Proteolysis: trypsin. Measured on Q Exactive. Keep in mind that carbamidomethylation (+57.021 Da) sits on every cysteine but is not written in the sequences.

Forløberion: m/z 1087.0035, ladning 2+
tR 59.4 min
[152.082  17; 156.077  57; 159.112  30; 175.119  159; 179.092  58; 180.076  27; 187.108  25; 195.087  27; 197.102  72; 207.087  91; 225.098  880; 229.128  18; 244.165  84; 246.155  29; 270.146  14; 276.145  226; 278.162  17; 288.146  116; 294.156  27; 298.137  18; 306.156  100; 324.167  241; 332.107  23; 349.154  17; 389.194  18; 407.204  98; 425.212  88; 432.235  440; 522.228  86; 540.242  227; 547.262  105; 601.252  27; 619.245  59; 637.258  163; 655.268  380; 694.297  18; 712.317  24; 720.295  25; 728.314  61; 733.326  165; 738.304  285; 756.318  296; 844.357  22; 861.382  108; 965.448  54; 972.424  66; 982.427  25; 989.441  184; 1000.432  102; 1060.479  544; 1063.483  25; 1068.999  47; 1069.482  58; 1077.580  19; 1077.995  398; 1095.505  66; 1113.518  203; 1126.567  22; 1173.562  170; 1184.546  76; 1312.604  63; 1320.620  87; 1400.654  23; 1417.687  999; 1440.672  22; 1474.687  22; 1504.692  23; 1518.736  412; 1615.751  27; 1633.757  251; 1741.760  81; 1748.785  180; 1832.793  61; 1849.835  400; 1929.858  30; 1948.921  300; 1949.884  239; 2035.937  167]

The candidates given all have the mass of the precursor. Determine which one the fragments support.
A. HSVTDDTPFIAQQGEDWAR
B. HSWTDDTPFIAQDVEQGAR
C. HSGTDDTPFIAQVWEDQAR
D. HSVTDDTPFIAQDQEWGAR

Answer: A

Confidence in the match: firm
Interpreted peaks:
ion	m/z
y1+	175.119
y2+	246.155
y3+	432.235
y4+	547.262
y6+	733.326
y7+	861.382
y8+	989.441
y9+	1060.479
y10+	1173.562
y11+	1320.620
y12+	1417.687
y13+	1518.736
y14+	1633.757
y15+	1748.785
y16+	1849.835
y17+	1948.921
y18+	2035.937
b2+	225.098
b3+	324.167
b4+	425.212
b5+	540.242
b6+	655.268
b7+	756.318
b9+	1000.432
b10+	1113.518
b11+	1184.546
b12+	1312.604
b13+	1440.672
b16+	1741.760
y2-NH3+	229.128
y7-NH3+	844.357
y8-NH3+	972.424
y12-NH3+	1400.654
y14-H2O+	1615.751
y16-NH3+	1832.793
b2-H2O+	207.087
b3-H2O+	306.156
b4-H2O+	407.204
b5-H2O+	522.228
b6-H2O+	637.258
b7-H2O+	738.304
b9-H2O+	982.427
b10-H2O+	1095.505
a2+	197.102
parent-H2O++	1077.995
int(SV-CO)	159.112
int(SV)	187.108
int(TDD)	332.107